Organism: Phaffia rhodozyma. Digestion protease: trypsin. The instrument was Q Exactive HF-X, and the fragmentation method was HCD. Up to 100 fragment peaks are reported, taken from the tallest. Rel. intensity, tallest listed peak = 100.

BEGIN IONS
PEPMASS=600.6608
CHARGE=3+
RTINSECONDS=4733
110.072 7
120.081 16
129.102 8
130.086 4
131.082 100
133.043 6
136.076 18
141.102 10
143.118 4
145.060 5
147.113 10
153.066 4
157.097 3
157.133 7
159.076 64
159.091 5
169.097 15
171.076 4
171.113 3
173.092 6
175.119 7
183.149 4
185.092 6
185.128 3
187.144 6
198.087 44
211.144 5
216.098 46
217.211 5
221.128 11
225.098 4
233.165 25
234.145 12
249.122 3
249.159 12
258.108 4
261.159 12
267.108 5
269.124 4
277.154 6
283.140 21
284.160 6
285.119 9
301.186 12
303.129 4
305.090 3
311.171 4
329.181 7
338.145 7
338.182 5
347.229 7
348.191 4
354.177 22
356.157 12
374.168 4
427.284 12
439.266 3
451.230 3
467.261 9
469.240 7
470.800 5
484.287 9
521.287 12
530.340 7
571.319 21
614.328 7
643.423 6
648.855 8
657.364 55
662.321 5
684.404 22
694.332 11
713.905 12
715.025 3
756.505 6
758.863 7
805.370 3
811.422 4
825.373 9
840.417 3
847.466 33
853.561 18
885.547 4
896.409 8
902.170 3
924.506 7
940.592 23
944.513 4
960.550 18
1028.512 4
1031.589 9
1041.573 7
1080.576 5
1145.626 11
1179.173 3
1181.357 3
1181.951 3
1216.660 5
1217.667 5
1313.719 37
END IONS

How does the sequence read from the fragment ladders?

The 3+ precursor at m/z 600.6608 corresponds to a neutral mass of 1798.961 Da.

The y series goes from the C-terminus, and its starting value is water plus a proton (19.018):
y1 147.113: +128.095 = K
y2 234.145: +87.032 = S
y3 347.229: +113.084 = L/I
y4 484.287: +137.058 = H
y5 571.319: +87.032 = S
y6 684.404: +113.085 = L/I
y7 847.466: +163.062 = Y
y8 960.550: +113.084 = L/I
y9 1031.589: +71.039 = A
y10 1145.626: +114.037 = N
y11 1216.660: +71.034 = A
y12 1313.719: +97.059 = P
Step from the last y ion to MH+: 486.25 = an unread stretch

The b ladder begins at 1.007 (a proton) and is read from the N-terminus:
b2 159.076: +158.069 = perhaps A + S, or G + T (order unknown)
b3 216.098: +57.022 = G
b4 303.129: +87.031 = S
b5 374.168: +71.039 = A
b? 840.417: +466.249 = an unread stretch

Joining the ladders at b 374.168 and y 1313.719: 113.09 = L/I

Partial sequence: (158.069 Da)GSALPANALYLSHLSK. Leu and Ile weigh the same, so both are written L.

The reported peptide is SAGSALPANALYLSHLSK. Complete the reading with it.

- SA: calculated 158.069, observed 158.069
Its calculated mass is 1798.958 Da, and the precursor gives 1798.961.

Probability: 99%
Fragment ions: 110.07 -> imm. H; 129.10 -> y1-H2O; 130.09 -> y1-NH3; 131.08 -> a2; 136.08 -> imm. Y; 141.10 -> int(PA-CO); 145.06 -> int(GS); 147.11 -> y1; 157.13 -> int(AL-CO); 159.08 -> b2; 169.10 -> int(PA); 183.15 -> int(LP-CO); 185.13 -> int(AL); 198.09 -> b3-H2O; 211.14 -> int(LP); 216.10 -> b3; 225.10 -> int(SH); 234.15 -> y2; 249.16 -> int(LY-CO); 277.15 -> int(LY); 283.14 -> int(PAN); 285.12 -> b4-H2O; 303.13 -> b4; 329.18 -> int(GSAL); 338.18 -> int(LSH); 347.23 -> y3; 348.19 -> int(ALY); 354.18 -> int(PANA); 356.16 -> b5-H2O; 374.17 -> b5; 467.26 -> y4-NH3; 469.24 -> b6-H2O; 484.29 -> y4; 571.32 -> y5; 648.86 -> y12-NH3 2+; 657.36 -> y12 2+; 684.40 -> y6; 713.91 -> y13 2+; 840.42 -> b10; 847.47 -> y7; 960.55 -> y8; 1031.59 -> y9; 1145.63 -> y10; 1216.66 -> y11; 1217.67 -> y11 13C; 1313.72 -> y12